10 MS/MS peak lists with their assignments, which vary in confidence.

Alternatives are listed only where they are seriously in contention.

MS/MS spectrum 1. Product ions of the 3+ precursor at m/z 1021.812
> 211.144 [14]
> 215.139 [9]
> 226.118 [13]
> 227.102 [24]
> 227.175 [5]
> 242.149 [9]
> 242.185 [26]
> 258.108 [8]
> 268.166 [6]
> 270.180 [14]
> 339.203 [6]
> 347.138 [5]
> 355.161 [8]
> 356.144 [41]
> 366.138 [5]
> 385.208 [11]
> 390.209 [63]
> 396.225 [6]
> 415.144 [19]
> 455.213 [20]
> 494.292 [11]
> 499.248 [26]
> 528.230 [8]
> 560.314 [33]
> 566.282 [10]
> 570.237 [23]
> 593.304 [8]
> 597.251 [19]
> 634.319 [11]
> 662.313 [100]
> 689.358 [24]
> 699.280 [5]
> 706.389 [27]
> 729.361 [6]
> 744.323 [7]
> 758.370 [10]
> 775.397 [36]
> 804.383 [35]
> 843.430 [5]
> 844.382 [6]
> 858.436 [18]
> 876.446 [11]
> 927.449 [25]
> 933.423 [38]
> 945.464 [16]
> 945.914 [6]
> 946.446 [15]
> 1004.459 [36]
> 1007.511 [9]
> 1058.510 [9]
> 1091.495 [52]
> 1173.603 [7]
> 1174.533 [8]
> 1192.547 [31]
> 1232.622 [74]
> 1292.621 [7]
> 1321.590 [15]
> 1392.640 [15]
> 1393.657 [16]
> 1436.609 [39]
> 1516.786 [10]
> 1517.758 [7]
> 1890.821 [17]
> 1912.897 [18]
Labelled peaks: 211.144 is PL internal, 215.139 is LT internal, 227.102 is PE internal, 242.185 is a2, 270.180 is b2, 356.144 is PEE internal, 385.208 is b3, 390.209 is y3, 455.213 is PEEV internal, 499.248 is b4, 560.314 is y5, 566.282 is PLPEE internal, 570.237 is PEEVD internal, 634.319 is a5, 662.313 is b5, 689.358 is y6, 699.280 is PEEVDE internal, 758.370 is b6-NH3, 775.397 is b6, 804.383 is y7, 858.436 is b7-H2O, 876.446 is b7, 933.423 is y8, 945.464 is b8-H2O, 945.914 is y17^2, 946.446 is b8-NH3, 1004.459 is y9, 1091.495 is y10, 1173.603 is b10, 1174.533 is y11-H2O, 1192.547 is y11, 1321.590 is y12, 1436.609 is y13, 1890.821 is y17
Assignment: [+57.0215]-VLDNYLTSPLPEEVDETSAEDEGISQR
Confidence: likely, 70%
Runners-up: nothing close
Precursor neutral mass: 3062.414 Da

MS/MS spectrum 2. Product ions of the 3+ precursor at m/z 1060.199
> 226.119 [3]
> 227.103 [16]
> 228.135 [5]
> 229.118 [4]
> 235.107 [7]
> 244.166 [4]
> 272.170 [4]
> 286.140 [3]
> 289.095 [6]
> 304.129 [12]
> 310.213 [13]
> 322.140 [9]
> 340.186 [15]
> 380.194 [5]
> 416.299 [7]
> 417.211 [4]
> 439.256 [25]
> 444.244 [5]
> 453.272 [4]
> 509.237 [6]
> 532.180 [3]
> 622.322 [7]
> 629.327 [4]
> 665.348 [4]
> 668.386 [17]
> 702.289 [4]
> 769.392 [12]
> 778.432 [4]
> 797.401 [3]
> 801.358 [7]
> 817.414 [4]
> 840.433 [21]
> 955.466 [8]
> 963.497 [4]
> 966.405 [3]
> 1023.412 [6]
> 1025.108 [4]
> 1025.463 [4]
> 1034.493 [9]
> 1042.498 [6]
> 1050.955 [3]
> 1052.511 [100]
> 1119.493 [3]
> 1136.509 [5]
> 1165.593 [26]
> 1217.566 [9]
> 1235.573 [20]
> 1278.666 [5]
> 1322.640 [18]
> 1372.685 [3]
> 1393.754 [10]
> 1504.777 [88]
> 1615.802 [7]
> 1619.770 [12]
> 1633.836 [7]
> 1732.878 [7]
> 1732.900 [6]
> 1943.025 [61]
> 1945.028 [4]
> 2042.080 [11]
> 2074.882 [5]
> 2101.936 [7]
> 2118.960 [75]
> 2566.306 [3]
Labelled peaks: 227.103 is EP internal, 229.118 is VE internal, 235.107 is b2, 286.140 is N[+0.9840]GI internal, 289.095 is C[+57.0215]Q internal, 304.129 is b3-H2O, 310.213 is IVP internal, 322.140 is b3, 340.186 is PEI internal, 416.299 is y3, 417.211 is b4-H2O, 439.256 is PIVE internal, 453.272 is PEIL internal, 532.180 is C[+57.0215]QQN[+0.9840] internal, 665.348 is PIVEPE internal, 668.386 is y5, 817.414 is y14^2, 840.433 is y7, 955.466 is y8, 963.497 is y17-NH3^2, 966.405 is b8, 1023.412 is b9, 1034.493 is y9-H2O, 1052.511 is y9, 1119.493 is b10-NH3, 1136.509 is b10, 1165.593 is y10, 1217.566 is b11-H2O, 1235.573 is b11, 1278.666 is y11, 1504.777 is y13, 1615.802 is y14-H2O, 1633.836 is y14, 1732.878 is y15, 1943.025 is y17, 2042.080 is y18, 2566.306 is y23-NH3
Assignment: YASIC[+57.0215]QQN[+0.9840]GIVPIVEPEILPDGDHDLKR selected as M+1
Confidence: probable, 85%
Runners-up: YASIC[+57.0215]QQ[+0.9840]NGIVPIVEPEILPDGDHDLKR selected as M+1 - unlikely, 5%
Calculated mass: 3176.5812 Da; Matched intensity: 71%; Bonds covered: 16 of 27; Precursor neutral mass: 3177.575 Da (M+1 peak)

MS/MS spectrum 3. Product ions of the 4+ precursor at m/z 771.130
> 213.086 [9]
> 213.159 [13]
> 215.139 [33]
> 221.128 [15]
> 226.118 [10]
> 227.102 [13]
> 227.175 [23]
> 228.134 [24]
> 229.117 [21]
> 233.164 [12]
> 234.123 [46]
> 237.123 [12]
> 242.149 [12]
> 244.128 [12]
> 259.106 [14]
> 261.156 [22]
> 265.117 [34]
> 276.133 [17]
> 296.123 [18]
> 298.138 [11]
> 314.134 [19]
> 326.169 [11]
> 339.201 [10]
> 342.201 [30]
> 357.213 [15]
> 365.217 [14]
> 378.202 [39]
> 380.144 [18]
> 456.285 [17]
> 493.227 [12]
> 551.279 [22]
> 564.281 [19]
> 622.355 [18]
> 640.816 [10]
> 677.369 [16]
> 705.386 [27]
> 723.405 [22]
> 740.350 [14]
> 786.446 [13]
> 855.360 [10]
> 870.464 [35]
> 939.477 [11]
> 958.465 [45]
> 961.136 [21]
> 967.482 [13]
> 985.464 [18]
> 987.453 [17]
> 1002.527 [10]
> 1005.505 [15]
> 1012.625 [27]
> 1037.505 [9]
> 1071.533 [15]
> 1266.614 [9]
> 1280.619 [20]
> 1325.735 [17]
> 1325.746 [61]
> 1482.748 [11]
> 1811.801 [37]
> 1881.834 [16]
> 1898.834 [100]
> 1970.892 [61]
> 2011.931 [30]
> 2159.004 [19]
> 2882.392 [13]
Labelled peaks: 244.128 is y2-NH3, 261.156 is y2, 357.213 is y3-NH3, 365.217 is VPPA internal, 705.386 is b8-H2O, 723.405 is b8, 786.446 is y7, 1811.801 is y17, 1881.834 is y18-NH3, 1898.834 is y18, 2011.931 is y19, 2159.004 is y20
Assignment: TVPPAVTGVTFLSGGQSEEEASINLNAINK with a calcium ion in place of two protons (+37.947 Da); the site is not settled
Confidence: possible, 40%
Runners-up: nothing close
Precursor neutral mass: 3080.491 Da

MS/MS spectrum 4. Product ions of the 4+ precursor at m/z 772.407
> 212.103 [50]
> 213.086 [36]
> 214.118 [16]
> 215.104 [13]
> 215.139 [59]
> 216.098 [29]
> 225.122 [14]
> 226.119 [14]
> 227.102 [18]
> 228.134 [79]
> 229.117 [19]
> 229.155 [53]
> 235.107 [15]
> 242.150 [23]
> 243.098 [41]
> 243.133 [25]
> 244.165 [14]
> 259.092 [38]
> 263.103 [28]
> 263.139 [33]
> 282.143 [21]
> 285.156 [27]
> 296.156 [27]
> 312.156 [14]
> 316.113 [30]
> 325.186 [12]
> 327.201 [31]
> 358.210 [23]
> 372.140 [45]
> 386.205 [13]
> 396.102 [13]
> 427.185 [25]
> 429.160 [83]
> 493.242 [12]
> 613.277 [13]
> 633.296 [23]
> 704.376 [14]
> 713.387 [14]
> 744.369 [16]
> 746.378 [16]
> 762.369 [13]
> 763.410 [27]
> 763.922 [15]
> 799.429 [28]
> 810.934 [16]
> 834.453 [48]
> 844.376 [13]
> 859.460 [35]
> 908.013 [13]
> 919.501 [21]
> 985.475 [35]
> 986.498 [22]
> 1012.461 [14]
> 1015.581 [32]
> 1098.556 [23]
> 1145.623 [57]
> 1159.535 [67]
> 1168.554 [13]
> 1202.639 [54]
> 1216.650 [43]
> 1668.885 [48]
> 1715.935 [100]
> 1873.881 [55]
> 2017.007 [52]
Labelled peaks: 215.139 is a2, 225.122 is b2-H2O, 243.133 is b2, 296.156 is b3-H2O, 713.387 is y6-NH3, 908.013 is y17^2, 1012.461 is b10, 1159.535 is b11, 1202.639 is y10, 1715.935 is y16
Assignment: ELASQPDVDGFLVGGASLKPEFVD[+57.0215]IINAK
Confidence: unlikely, 15%
Runners-up: ELASQPDVDGFLVGGASLK[+57.0215]PEFVDIINAK - unlikely, 15%; ELASQPDVDGFLVGGASLKPE[+57.0215]FVDIINAK - unlikely, 5%
Precursor neutral mass: 3085.599 Da

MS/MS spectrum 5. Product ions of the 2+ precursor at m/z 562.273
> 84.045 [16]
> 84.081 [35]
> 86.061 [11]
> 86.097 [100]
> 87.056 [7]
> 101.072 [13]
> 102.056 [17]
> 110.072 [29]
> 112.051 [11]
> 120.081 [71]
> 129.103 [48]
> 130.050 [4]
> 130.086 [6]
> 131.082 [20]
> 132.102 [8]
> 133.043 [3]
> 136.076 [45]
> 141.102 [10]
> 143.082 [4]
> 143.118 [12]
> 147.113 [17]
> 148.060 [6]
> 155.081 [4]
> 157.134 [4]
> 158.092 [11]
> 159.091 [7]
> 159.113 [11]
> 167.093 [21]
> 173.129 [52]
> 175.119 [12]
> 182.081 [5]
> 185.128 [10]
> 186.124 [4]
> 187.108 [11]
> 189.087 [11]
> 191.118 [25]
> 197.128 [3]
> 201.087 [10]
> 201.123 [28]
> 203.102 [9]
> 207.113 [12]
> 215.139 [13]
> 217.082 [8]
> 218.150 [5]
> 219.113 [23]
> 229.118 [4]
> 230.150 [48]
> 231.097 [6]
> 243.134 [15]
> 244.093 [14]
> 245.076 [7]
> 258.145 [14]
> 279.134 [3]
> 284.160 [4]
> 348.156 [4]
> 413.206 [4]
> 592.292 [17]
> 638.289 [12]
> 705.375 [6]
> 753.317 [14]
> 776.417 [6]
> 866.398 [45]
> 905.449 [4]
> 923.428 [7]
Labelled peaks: -
Assignment: no confident match
Precursor neutral mass: 1122.531 Da

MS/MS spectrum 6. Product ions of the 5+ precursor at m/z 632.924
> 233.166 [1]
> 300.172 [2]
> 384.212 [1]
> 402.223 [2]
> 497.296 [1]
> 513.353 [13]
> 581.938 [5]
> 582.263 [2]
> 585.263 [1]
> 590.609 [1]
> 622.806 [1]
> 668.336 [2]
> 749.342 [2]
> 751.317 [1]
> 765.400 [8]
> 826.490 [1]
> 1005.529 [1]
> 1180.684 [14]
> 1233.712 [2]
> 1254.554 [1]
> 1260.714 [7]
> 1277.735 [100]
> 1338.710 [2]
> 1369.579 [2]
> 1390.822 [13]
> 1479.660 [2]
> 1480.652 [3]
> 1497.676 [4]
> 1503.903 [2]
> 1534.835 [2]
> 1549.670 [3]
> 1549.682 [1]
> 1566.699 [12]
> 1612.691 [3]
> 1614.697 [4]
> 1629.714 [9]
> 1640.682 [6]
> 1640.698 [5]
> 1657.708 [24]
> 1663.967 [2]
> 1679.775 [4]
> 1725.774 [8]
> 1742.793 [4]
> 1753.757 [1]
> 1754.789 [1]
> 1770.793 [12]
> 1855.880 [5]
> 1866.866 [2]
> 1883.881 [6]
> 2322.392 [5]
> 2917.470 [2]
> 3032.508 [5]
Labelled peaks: 513.353 is y4, 585.263 is b7-H2O, 668.336 is PTRPTD internal, 749.342 is b15^2, 1180.684 is y10, 1260.714 is y11-NH3, 1277.735 is y11, 1390.822 is y12, 1479.660 is b15-H2O, 1480.652 is b15-NH3, 1497.676 is b15, 1503.903 is y13, 1629.714 is a16, 1640.682 is b16-NH3, 1657.708 is b16, 1742.793 is a17, 1753.757 is b17-NH3, 1770.793 is b17, 1855.880 is a18, 1866.866 is b18-NH3, 1883.881 is b18, 2917.470 is y27, 3032.508 is y28
Assignment: KDGSASGTTLLEALDC[+57.0215]ILPPTRPTDKPLR and a calcium ion in place of two protons (+37.947 Da), position not fixed by the fragments
Confidence: possible, 40%
Runners-up: nothing close
Precursor neutral mass: 3159.584 Da

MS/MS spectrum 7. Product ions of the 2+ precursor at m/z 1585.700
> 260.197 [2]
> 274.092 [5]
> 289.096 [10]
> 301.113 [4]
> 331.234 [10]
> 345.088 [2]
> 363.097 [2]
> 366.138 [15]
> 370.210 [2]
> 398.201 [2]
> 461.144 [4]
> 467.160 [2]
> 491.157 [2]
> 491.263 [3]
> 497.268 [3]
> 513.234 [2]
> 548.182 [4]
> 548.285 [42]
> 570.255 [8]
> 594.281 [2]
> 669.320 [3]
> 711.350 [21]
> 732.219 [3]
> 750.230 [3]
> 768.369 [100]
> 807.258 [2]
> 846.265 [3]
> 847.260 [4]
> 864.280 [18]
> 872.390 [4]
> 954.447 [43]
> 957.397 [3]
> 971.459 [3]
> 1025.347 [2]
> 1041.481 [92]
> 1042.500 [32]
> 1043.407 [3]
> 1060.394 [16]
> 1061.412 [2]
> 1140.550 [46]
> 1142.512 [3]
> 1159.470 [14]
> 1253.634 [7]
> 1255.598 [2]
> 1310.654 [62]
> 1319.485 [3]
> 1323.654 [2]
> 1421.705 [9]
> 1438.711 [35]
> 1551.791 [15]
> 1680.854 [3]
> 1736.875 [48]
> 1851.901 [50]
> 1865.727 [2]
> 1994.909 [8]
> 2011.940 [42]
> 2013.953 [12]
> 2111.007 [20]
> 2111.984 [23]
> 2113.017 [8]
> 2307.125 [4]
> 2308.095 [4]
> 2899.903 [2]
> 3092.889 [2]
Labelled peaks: 260.197 is y2, 289.096 is C[+57.0215]Q internal, 301.113 is QGD internal, 331.234 is y3, 345.088 is b3-H2O, 363.097 is b3, 370.210 is QLQ internal, 461.144 is C[+57.0215]QGD internal, 491.157 is b4, 491.263 is y4, 548.182 is b5, 548.285 is y5, 711.350 is y6, 732.219 is b7-H2O, 750.230 is b7, 768.369 is y7, 807.258 is b8, 846.265 is b9-H2O, 847.260 is b9-NH3, 864.280 is b9, 954.447 is y8, 1041.481 is y9, 1060.394 is b11, 1140.550 is y10, 1159.470 is b12, 1253.634 is y11, 1310.654 is y12, 1319.485 is b13, 1438.711 is y13, 1551.791 is y14, 1736.875 is y16, 1851.901 is y17, 1994.909 is y18-NH3, 2011.940 is y18, 2111.007 is y19, 2307.125 is y21
Assignment: DSC[+57.0215]QGDSGGPVVC[+57.0215]N[+0.9840]GQLQGIVSWGYGC[+57.0215]ALK
Confidence: probable, 90%
Runners-up: nothing close
Calculated mass: 3169.3903 Da; Matched intensity: 82%; Bonds covered: 23 of 29; Precursor neutral mass: 3169.385 Da

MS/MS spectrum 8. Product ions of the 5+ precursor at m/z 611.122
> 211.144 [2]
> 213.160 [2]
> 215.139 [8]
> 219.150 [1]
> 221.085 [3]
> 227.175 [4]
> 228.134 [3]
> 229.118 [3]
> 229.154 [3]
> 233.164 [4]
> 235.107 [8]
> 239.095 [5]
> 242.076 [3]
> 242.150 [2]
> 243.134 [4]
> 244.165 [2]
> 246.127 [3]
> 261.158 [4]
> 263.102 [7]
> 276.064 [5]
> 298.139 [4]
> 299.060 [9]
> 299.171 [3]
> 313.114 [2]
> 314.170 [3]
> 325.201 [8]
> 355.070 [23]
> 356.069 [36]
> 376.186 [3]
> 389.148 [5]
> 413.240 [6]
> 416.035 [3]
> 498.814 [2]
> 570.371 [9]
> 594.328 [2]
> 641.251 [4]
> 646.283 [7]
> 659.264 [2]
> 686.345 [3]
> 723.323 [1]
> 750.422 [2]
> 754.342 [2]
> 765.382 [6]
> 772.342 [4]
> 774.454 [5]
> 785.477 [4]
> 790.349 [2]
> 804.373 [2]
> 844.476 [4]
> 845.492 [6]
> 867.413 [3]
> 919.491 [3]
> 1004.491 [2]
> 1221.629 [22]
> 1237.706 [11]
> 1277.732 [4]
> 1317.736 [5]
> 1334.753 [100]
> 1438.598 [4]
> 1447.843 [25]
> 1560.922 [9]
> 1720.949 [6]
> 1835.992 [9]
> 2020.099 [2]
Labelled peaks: 211.144 is LP internal, 215.139 is TL internal, 227.175 is LL internal, 229.118 is LD internal, 242.076 is b3-H2O, 243.134 is LE internal, 276.064 is DC[+57.0215] internal, 313.114 is b4-H2O, 314.170 is LEA internal, 389.148 is LDC[+57.0215] internal, 413.240 is y10^3, 570.371 is y4, 659.264 is b8-H2O, 772.342 is b9-H2O, 790.349 is b9, 1237.706 is y10, 1317.736 is y23^2, 1334.753 is y11, 1447.843 is y12, 1560.922 is y13, 1720.949 is y14, 1835.992 is y15, 2020.099 is y17
Assignment: DGSASGTTLLEALDC[+57.0215]ILPPTRPTDK[+57.0215]PLR
Confidence: unlikely, 35%
Runners-up: nothing close
Precursor neutral mass: 3050.574 Da

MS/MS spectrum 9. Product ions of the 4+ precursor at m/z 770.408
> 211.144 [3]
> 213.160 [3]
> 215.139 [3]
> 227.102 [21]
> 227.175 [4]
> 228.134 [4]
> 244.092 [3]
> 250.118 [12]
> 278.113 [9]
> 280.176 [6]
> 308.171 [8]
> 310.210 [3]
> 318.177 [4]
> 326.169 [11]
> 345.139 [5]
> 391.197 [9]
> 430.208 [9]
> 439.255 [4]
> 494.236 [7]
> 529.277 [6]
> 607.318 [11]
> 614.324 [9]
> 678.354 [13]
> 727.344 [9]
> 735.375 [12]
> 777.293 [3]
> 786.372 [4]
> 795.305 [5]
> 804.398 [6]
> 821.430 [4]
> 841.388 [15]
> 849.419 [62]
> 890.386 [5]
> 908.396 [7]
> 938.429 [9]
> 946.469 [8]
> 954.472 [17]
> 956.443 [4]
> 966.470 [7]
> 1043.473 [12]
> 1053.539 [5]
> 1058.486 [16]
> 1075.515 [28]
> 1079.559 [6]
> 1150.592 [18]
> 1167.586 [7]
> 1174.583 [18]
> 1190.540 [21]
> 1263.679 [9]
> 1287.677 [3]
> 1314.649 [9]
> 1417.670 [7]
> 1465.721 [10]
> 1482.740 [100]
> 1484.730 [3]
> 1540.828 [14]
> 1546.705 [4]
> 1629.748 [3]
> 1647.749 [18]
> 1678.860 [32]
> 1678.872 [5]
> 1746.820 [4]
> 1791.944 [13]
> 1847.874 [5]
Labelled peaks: 211.144 is LP internal, 213.160 is VI internal, 227.102 is PE internal, 227.175 is IL internal, 228.134 is IN internal, 280.176 is a2, 308.171 is b2, 310.210 is LPV internal, 318.177 is y3, 326.169 is PEV internal, 430.208 is PAFN internal, 439.255 is PEVI internal, 494.236 is b4, 529.277 is PAFNV internal, 607.318 is b5, 678.354 is b6, 727.344 is y8, 735.375 is b7, 841.388 is y9, 849.419 is b8, 946.469 is b9, 954.472 is y10, 1053.539 is y11, 1058.486 is b10-NH3, 1075.515 is b10, 1167.586 is y12, 1174.583 is b11, 1287.677 is b12, 1314.649 is y13, 1465.721 is y15-NH3, 1482.740 is y15, 1678.872 is y17, 1791.944 is y18
Assignment: [+57.0215]-HIADLAGNPEVILPVPAFNVINGGSHAGNK
Confidence: possible, 55%
Runners-up: H[+57.0215]IADLAGNPEVILPVPAFNVINGGSHAGNK - unlikely, 15%
Precursor neutral mass: 3077.603 Da

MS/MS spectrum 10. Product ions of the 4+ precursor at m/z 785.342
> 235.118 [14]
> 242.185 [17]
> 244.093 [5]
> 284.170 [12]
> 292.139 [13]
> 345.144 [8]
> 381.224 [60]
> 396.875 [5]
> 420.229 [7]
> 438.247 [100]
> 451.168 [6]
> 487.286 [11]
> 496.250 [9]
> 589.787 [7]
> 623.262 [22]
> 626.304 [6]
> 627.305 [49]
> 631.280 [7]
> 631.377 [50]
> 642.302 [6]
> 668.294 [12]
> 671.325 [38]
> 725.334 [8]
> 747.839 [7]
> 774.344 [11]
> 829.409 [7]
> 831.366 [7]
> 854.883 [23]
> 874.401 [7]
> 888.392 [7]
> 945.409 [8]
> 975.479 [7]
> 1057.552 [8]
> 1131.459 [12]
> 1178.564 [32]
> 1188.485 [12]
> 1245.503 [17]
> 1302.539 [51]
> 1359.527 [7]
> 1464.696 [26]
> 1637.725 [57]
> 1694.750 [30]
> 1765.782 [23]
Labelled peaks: 242.185 is b2, 244.093 is AGD internal, 284.170 is y2, 381.224 is y3, 496.250 is y4, 623.262 is y11^2, 668.294 is y5, 829.409 is b8, 831.366 is y6, 854.883 is b20^2, 945.409 is y7, 1131.459 is y9, 1188.485 is y10, 1245.503 is y11, 1302.539 is y12, 1637.725 is b19
Assignment: LKTENAGDQHGGGGGGGSGAAGGGGGENYD[+57.0215]DPHK
Confidence: unlikely, 20%
Runners-up: [+57.0215]-LKTENAGDQHGGGGGGGSGAAGGGGGENYDDPHK - unlikely, 5%; LKTENAGDQH[+57.0215]GGGGGGGSGAAGGGGGENYDDPHK - unlikely, 5%
Precursor neutral mass: 3137.339 Da

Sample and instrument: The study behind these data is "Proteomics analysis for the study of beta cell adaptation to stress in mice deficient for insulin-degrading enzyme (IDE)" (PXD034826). The sample comes from Mus musculus. Protease for the digest: trypsin. The experiment used timsTOF as its mass spectrometer. Fragments with a clear isotope pattern were recalculated as singly charged ions.